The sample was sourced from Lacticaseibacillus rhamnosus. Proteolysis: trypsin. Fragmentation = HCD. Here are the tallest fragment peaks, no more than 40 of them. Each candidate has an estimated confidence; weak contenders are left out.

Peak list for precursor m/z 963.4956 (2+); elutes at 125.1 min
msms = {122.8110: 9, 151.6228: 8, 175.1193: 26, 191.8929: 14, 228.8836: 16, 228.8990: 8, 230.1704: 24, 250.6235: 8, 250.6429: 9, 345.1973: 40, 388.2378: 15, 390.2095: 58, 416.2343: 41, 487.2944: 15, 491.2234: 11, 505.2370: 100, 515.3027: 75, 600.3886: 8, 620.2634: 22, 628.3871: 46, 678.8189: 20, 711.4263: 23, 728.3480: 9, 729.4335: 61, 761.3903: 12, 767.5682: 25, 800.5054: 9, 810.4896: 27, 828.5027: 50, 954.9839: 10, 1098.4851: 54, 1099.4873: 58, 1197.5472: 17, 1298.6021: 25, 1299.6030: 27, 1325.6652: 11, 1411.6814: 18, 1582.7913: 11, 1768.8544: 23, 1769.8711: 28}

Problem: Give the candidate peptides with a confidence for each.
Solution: [TMT6plex]-DAVITVPAYFN[Deamidated]DSQR (99%)

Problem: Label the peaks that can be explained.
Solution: {"y(1)": 175.1193, "y(3)": 390.2095, "y(4)": 505.2370, "y(5)": 620.2634, "y(9)": 1098.4851, "y(10)": 1197.5472, "y(11)": 1298.6021, "y(12)": 1411.6814, "b(1)": 345.1973, "b(2)": 416.2343, "b(3)": 515.3027, "b(4)": 628.3871, "b(5)": 729.4335, "b(6)": 828.5027, "b(5)-H2O": 711.4263, "b(6)-H2O": 810.4896, "a(2)": 388.2378, "a(4)": 600.3886, "a(6)": 800.5054, "parent-NH3^2+": 954.9839, "cleaved tag": 230.1704, "y(9) isotope": 1099.4873, "y(11) isotope": 1299.6030}

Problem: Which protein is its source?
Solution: Chaperone protein DnaK (dnaK, A0A171J8M4), residues 112 to 126 (other genes whose proteins hold it: 1).